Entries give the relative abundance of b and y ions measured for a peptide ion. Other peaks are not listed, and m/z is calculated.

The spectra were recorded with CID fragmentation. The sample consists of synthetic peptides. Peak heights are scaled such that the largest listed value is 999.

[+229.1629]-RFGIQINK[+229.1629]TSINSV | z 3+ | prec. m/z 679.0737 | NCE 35
[205.118, 43] (y2)
[319.161, 87] (y3)
[352.226, 43] (b4²⁺)
[386.271, 87] (b1)
[416.256, 391] (b5²⁺)
[432.245, 87] (y4)
[472.798, 348] (b6²⁺)
[489.295, 999] (y7²⁺)
[529.819, 739] (b7²⁺)
[533.340, 87] (b2)
[546.317, 130] (y8²⁺)
[590.361, 130] (b3)
[602.859, 521] (y9²⁺)
[620.325, 869] (y6)
[666.888, 608] (y10²⁺)
[703.445, 130] (b4)
[708.448, 521] (b8²⁺)
[758.972, 304] (b9²⁺)
[802.488, 869] (b10²⁺)
[825.475, 87] (y13²⁺)
[831.504, 174] (b5)
[859.030, 521] (b11²⁺)
[916.051, 912] (b12²⁺)
[944.588, 130] (b6)
[959.567, 130] (b13²⁺)
[977.583, 87] (y7)
[1058.631, 87] (b7)
[1091.626, 174] (y8)
[1204.710, 130] (y9)

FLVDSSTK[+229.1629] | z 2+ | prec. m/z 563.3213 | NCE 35
[261.160, 587] (b2)
[326.197, 21] (y4²⁺)
[360.228, 278] (b3)
[376.276, 937] (y1)
[383.711, 21] (y5²⁺)
[433.245, 577] (y6²⁺)
[475.255, 371] (b4)
[477.323, 762] (y2)
[489.787, 144] (y7²⁺)
[649.319, 206] (b6)
[651.387, 598] (y4)
[750.367, 165] (b7)
[766.414, 999] (y5)
[865.483, 577] (y6)
[978.567, 10] (y7)

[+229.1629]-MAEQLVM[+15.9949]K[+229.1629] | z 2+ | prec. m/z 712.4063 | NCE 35
[361.211, 480] (b1)
[376.276, 519] (y1)
[432.248, 350] (b2)
[496.786, 20] (y6²⁺)
[523.311, 430] (y2)
[561.290, 909] (b3)
[622.380, 350] (y3)
[689.349, 899] (b4)
[735.464, 210] (y4)
[802.433, 949] (b5)
[863.522, 410] (y5)
[901.501, 999] (b6)
[992.565, 250] (y6)
[1048.537, 230] (b7)
[1063.602, 360] (y7)